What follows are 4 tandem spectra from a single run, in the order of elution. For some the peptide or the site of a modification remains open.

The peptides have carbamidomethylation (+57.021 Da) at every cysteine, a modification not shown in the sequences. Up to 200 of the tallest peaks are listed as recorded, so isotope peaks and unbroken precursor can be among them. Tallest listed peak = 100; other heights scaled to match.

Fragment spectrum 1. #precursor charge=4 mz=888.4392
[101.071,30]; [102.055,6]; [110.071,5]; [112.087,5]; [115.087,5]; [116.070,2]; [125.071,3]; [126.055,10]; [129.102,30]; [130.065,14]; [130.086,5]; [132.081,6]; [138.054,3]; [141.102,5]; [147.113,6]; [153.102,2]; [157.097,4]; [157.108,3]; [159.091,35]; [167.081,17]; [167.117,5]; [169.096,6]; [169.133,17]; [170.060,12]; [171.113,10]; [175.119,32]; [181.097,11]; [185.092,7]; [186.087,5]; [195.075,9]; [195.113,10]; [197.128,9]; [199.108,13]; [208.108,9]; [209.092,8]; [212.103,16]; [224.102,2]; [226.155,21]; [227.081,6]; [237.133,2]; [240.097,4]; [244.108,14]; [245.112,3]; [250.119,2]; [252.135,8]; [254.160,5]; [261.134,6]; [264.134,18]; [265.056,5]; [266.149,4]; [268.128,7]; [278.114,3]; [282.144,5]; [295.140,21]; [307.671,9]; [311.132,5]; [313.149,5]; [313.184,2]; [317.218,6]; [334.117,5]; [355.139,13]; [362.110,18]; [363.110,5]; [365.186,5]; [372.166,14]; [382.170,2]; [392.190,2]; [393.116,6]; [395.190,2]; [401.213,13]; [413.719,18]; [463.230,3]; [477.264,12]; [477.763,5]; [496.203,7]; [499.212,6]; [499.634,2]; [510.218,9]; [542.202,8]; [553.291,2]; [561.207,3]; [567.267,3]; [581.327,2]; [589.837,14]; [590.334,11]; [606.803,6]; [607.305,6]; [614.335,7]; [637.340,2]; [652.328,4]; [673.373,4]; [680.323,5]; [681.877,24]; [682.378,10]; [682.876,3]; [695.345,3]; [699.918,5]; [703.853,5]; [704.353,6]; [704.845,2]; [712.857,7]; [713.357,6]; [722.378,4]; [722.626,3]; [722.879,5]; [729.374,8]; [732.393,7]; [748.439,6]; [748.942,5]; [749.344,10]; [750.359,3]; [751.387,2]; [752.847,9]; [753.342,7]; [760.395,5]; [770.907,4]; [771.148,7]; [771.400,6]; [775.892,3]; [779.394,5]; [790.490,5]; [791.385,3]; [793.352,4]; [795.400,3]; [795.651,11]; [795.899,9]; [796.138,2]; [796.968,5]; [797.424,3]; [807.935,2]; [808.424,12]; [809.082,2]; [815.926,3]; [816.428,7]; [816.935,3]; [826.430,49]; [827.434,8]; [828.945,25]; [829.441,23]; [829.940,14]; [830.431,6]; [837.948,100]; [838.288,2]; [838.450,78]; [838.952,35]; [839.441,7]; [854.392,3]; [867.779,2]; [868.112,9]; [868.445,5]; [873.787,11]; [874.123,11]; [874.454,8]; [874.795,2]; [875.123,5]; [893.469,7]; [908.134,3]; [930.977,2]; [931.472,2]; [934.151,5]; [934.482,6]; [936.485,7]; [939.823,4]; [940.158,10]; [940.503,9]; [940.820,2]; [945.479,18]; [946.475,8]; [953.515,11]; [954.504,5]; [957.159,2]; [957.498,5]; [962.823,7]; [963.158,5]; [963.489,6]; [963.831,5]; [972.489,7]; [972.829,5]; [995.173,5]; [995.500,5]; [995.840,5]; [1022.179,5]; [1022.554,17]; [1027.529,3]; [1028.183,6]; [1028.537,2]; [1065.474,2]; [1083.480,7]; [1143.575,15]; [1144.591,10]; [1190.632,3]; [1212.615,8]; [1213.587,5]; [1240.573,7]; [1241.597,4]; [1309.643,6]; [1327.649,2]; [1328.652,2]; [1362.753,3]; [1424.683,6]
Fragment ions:
101.071: Imm-Q
102.055: Imm-E
112.087: Imm-R-NH3
157.108: y1-H2O
159.091: Imm-W
175.119: y1
244.108: b2
245.112: b2 iso1
264.134: int(PSP-H2O)
282.144: int(PSP)
295.140: int(PNT-H2O)
307.671: y5++
313.149: int(PNT)
313.184: int(SPK)
355.139: b3-NH3
362.110: int(PPS(ph))
363.110: int(PPS(ph)) iso1
372.166: b3
401.213: y3
477.264: y8++
477.763: y8++ iso1
496.203: int(PPDAD)
581.327: y10-NH3++
589.837: y10++
590.334: y10++ iso1
614.335: y5
681.877: y12++
682.378: y12++ iso1
682.876: y12++ iso2
732.393: y13++
795.400: y29++++
795.651: y29++++ iso1
795.899: y29++++ iso2
808.424: y22+++
828.945: y15-H2O++
829.441: y15-H2O++ iso1
829.940: y15-H2O++ iso2
837.948: y15++
838.450: y15++ iso1
838.952: y15++ iso2
839.441: y7-NH3
873.787: y24+++
874.123: y24+++ iso1
874.454: y24+++ iso2
874.795: y24+++ iso3
930.977: y17++
931.472: y17++ iso1
936.485: y8-NH3
939.823: y26+++
940.158: y26+++ iso1
953.515: y8
1362.753: y12
Proposed sequence: WGQPPS(ph)PTPVPRPPDADPNTPSPKPLEGRPER isolated at M+1 - 0.60 / WGQPPSPT(ph)PVPRPPDADPNTPSPKPLEGRPER isolated at M+1 - 0.30
Observed mass: 3549.728 Da (M+1 peak)

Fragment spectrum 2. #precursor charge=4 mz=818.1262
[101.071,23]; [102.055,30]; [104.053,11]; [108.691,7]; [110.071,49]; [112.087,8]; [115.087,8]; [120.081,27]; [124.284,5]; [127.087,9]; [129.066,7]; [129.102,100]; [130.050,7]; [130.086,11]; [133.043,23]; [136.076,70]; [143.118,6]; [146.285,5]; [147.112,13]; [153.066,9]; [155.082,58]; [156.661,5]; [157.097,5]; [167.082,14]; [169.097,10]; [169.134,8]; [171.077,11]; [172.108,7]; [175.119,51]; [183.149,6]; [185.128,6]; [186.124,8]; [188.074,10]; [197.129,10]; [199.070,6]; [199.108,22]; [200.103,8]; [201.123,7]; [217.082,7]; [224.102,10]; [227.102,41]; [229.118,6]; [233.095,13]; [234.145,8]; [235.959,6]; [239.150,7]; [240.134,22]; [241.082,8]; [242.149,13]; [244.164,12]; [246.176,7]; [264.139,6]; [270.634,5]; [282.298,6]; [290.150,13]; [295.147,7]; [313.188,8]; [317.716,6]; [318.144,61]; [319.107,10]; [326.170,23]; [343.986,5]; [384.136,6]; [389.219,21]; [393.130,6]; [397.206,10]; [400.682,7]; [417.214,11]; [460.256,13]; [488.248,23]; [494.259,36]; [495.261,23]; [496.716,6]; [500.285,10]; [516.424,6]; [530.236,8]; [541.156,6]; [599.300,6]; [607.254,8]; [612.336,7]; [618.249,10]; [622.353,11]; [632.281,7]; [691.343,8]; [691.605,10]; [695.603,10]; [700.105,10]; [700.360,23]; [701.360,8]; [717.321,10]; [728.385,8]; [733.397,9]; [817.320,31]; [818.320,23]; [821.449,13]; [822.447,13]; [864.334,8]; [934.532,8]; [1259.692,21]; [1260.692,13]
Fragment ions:
101.071: Imm-Q
102.055: Imm-E
104.053: Imm-M
129.102: y1-H2O
130.086: y1-NH3
133.043: Imm-C(cam)
136.076: Imm-Y
147.112: y1
199.108: y3++
233.095: a2
234.145: y2
313.188: int(LAQ)
318.144: int(PGY)
326.170: int(PEV)
389.219: int(KPY)
397.206: y3
417.214: int(PGYV)
488.248: int(PGYVA)
494.259: y4
495.261: y4 iso1
618.249: b6
622.353: y5
717.321: b7
821.449: y7
822.447: y7 iso1
934.532: y8
1259.692: y11
1260.692: y11 iso1
Proposed sequence: MEGKGDVM(ox)STACGT(ph)PGYVAPEVLAQKPYSK isolated at M+2 - 0.30 / MEGKGDVM(ox)S(ph)TACGTPGYVAPEVLAQKPYSK isolated at M+2 - 0.25 / MEGKGDVM(ox)STACGTPGY(ph)VAPEVLAQKPYSK isolated at M+2 - 0.25 / MEGKGDVM(ox)ST(ph)ACGTPGYVAPEVLAQKPYSK isolated at M+2 - 0.10
Observed mass: 3268.476 Da (M+2 peak)

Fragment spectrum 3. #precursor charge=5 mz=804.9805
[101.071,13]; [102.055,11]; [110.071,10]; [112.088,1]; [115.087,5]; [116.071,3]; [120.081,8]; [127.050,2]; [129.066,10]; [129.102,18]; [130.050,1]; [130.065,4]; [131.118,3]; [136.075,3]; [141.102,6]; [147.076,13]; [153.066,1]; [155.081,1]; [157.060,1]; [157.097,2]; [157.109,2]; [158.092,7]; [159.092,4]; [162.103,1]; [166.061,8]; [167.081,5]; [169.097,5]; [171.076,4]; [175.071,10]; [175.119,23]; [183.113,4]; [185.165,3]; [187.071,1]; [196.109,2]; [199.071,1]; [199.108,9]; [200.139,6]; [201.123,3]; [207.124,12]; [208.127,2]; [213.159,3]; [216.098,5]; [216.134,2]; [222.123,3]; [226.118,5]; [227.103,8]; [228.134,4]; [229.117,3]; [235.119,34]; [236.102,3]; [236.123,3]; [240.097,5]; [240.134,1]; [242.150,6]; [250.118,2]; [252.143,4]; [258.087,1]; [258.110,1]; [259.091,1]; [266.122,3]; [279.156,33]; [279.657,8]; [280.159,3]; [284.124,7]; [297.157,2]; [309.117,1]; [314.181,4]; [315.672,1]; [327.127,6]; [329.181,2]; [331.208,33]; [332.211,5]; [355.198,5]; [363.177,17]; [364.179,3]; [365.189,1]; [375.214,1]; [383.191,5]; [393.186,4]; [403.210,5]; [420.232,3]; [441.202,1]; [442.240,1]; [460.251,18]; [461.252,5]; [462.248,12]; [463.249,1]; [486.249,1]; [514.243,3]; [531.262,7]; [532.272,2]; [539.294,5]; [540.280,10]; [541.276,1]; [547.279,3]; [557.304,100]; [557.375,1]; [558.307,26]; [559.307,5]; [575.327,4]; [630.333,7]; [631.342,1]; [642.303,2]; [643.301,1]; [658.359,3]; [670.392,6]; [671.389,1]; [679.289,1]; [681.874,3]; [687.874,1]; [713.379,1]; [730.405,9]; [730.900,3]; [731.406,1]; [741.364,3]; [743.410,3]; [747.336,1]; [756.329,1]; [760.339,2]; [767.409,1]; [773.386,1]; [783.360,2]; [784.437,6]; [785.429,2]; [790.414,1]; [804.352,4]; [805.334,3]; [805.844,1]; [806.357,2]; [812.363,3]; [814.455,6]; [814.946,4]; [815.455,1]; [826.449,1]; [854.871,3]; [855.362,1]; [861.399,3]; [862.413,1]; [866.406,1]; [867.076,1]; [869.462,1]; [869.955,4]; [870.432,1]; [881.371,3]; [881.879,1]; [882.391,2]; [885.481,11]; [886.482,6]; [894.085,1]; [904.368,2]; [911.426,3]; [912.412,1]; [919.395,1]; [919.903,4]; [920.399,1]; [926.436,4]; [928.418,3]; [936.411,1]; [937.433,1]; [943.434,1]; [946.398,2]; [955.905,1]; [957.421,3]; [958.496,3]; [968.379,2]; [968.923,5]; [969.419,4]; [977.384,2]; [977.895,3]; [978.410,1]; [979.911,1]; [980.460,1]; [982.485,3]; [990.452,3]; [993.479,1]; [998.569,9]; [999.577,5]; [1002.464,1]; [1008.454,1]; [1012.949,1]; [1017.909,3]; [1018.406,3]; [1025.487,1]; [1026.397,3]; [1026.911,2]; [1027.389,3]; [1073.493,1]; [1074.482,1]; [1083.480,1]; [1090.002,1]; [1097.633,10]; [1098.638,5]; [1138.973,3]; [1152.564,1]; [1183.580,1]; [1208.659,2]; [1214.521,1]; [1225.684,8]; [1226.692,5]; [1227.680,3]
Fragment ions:
101.071: Imm-Q
102.055: Imm-E
110.071: Imm-H
112.088: Imm-R-NH3
129.102: int(GV-CO)
141.102: int(PA-CO)
147.076: a2
157.060: b2-H2O
157.097: int(GV)
157.109: y1-H2O
158.092: y1-NH3
159.092: Imm-W
169.097: int(PA)
175.071: b2
175.119: y1
185.165: int(VL-CO)
187.071: int(EG)
199.108: int(PE-CO)
200.139: int(QV-CO)
201.123: int(EV-CO)
207.124: int(PH-CO)
208.127: int(PH-CO) iso1
213.159: int(VL)
216.098: int(TN)
216.134: int(SK)
226.118: int(QP)
227.103: int(PE)
228.134: int(QV)
229.117: int(EV)
235.119: int(PH)
236.123: int(PH) iso1
242.150: int(LQ)
258.110: b3-H2O
279.156: y5++
279.657: y5++ iso1
280.159: y5++ iso2
284.124: int(PEG)
297.157: int(QPA)
314.181: y3-NH3
329.181: int(ITN)
331.208: y3
332.211: y3 iso1
363.177: int(PHQ)
364.179: int(PHQ) iso1
383.191: int(PEGV)
403.210: int(PAPH)
442.240: y4-H2O
460.251: y4
461.252: y4 iso1
462.248: int(PHQV)
463.249: int(PHQV) iso1
539.294: y5-H2O
540.280: y5-NH3
557.304: y5
558.307: y5 iso1
559.307: y5 iso2
575.327: int(PHQVI)
630.333: int(PAPHQV)
631.342: int(PAPHQV) iso1
670.392: y6
671.389: y6 iso1
681.874: y12++
730.405: y13++
730.900: y13++ iso1
731.406: y13++ iso2
767.409: y7-NH3
784.437: y7
812.363: int(PNREWE)
814.455: y15++
869.462: y16-H2O++
869.955: y16-NH3++
885.481: y8
886.482: y8 iso1
977.384: b17-H3PO4++
998.569: y9
999.577: y9 iso1
1026.397: b17++
1083.480: b19-H3PO4++
1097.633: y10
1098.638: y10 iso1
1208.659: y11-NH3
1225.684: y11
1226.692: y11 iso1
Proposed sequence: SSTS(ph)PCGTSKS(ph)PNREWEVLQPAPHQVITNLPEGVR isolated at M+2 - 0.45 / SSTS(ph)PCGTS(ph)KSPNREWEVLQPAPHQVITNLPEGVR isolated at M+2 - 0.10 / SST(ph)SPCGTSKS(ph)PNREWEVLQPAPHQVITNLPEGVR isolated at M+2 - 0.05 / SSTSPCGTS(ph)KS(ph)PNREWEVLQPAPHQVITNLPEGVR isolated at M+2 - 0.05
Observed mass: 4019.866 Da (M+2 peak)

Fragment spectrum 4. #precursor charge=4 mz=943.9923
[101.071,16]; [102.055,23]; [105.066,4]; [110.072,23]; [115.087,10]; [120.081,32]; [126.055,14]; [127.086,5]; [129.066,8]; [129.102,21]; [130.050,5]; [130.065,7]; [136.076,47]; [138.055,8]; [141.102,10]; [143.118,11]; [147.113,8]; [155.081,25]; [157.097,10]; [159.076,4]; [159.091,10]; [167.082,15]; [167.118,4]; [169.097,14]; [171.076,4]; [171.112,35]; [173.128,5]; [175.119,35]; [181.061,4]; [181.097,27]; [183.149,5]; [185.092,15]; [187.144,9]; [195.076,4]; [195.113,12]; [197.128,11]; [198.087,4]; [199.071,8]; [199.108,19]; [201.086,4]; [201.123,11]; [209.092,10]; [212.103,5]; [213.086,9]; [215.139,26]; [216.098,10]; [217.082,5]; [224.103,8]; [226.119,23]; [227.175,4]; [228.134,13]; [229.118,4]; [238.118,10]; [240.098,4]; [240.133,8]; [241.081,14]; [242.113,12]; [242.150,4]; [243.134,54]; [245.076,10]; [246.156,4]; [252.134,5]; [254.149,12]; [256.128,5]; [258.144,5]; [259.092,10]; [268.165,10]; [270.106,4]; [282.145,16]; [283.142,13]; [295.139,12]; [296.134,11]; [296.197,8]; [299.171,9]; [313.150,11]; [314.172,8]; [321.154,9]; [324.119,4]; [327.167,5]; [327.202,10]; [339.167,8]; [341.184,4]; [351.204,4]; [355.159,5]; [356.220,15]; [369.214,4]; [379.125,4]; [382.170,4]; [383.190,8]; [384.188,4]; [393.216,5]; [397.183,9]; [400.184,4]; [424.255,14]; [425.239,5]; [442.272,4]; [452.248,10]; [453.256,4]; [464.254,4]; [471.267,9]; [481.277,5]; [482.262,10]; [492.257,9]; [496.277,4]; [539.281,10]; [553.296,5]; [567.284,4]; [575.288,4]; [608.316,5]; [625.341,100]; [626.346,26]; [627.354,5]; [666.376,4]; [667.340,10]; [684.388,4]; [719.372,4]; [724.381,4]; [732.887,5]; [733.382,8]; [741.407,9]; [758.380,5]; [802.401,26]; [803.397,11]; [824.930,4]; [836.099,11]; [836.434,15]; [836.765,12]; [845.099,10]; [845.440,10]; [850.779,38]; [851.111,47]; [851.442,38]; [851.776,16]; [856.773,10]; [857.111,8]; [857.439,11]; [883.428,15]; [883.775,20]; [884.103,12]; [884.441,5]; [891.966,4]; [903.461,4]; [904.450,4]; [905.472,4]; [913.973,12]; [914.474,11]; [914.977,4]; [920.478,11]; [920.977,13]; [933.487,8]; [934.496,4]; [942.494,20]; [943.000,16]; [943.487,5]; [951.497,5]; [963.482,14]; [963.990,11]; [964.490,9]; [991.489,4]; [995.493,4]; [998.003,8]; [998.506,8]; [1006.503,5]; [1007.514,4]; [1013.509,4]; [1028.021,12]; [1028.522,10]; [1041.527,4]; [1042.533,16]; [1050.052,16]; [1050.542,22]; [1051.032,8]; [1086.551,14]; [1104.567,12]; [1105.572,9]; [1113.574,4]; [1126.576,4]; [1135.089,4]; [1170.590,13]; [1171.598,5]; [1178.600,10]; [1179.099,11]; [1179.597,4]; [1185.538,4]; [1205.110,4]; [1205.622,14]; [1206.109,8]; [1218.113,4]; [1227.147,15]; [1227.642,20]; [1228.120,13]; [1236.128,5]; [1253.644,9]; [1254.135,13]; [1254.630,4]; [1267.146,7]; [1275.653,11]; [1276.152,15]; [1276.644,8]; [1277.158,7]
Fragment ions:
101.071: Imm-Q
102.055: Imm-E
159.091: Imm-W
175.119: y1
215.139: a2
224.103: int(PSG-H2O)
226.119: int(GAP)
228.134: int(GLG)
238.118: int(GPT-H2O)
240.133: int(SLG-H2O)
242.113: int(PSG)
242.150: int(LGA)
243.134: b2
246.156: y2
252.134: int(PGP)
256.128: int(GPT)
258.144: int(SLG)
282.145: int(PPS)
283.142: int(QGP)
299.171: int(GLGA)
314.172: int(ELA)
327.167: int(GAPT)
339.167: int(PPSG)
356.220: b3
383.190: int(TPPS)
384.188: int(QGPT)
393.216: int(PTPP)
452.248: int(PPSGL)
453.256: y4-H2O
471.267: y4
496.277: b5-H2O
539.281: int(PPSGLS)
608.316: y6-NH3
625.341: y6
626.346: y6 iso1
627.354: y6 iso2
666.376: b7-H2O
684.388: b7
741.407: int(PTSWLR)
883.428: y25+++
943.487: p++++
991.489: y18++
1086.551: y32+++
1135.089: y22-H3PO4++
1178.600: y23-H3PO4++
1179.099: y23-H3PO4++ iso1
1179.597: y23-H3PO4++ iso2
1227.147: y24-H3PO4++
1227.642: y24-H3PO4++ iso1
1275.653: y25-H3PO4++
1276.152: y25-H3PO4++ iso1
1276.644: y25-H3PO4++ iso2
Proposed sequence: LELASLGLGAPTPPSGLSQGPTSWLRPPPTS(ph)PGPQAR isolated at M+2 - 0.20 / LELASLGLGAPTPPSGLSQGPTS(ph)WLRPPPTSPGPQAR isolated at M+2 - 0.20 / LELASLGLGAPTPPSGLSQGPT(ph)SWLRPPPTSPGPQAR isolated at M+2 - 0.15 / LELASLGLGAPTPPSGLS(ph)QGPTSWLRPPPTSPGPQAR isolated at M+2 - 0.10
Observed mass: 3771.940 Da (M+2 peak)

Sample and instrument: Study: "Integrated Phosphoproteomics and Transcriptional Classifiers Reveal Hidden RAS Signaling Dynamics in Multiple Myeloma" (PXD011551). Species: Homo sapiens. Sample conditions: health: multiple myeloma; strain: MM.1S; extract: phosphopeptide enrichment (Fe3+-IMAC). The digestion used trypsin. The spectra come from Q Exactive Plus, and fragmentation was by HCD.